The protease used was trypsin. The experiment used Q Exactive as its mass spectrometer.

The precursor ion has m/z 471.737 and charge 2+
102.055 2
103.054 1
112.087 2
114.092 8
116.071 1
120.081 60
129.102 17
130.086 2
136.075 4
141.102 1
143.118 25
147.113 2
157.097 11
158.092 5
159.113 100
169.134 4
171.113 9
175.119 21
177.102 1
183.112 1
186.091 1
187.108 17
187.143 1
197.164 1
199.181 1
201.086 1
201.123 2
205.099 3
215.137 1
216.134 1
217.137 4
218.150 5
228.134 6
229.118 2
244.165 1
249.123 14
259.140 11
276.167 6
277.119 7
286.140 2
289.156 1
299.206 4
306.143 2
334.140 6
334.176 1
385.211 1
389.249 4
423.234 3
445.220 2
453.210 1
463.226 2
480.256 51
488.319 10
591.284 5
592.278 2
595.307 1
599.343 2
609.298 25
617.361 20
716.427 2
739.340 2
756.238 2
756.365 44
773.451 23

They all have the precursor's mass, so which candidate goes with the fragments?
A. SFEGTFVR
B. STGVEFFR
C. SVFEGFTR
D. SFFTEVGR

C, which is SVFEGFTR. Ion types: b and y; matched: 1 for A, 1 for B, 8 for C and 1 for D.

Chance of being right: 99%
What each peak is: 175.119 is y1, 276.167 is y2, 423.234 is y3, 480.256 is y4, 609.298 is y5, 756.365 is y6, 187.108 is b2, 334.176 is b3, 158.092 is y1-NH3, 259.140 is y2-NH3, 591.284 is y5-H2O, 592.278 is y5-NH3, 739.340 is y6-NH3, 159.113 is a2, 177.102 is internal-GF-CO, 205.099 is internal-GF, 249.123 is internal-FT, 277.119 is internal-FE, 306.143 is internal-GFT, 334.140 is internal-FEG, 102.055 is imm. E, 112.087 is imm. R-NH3, 120.081 is imm. F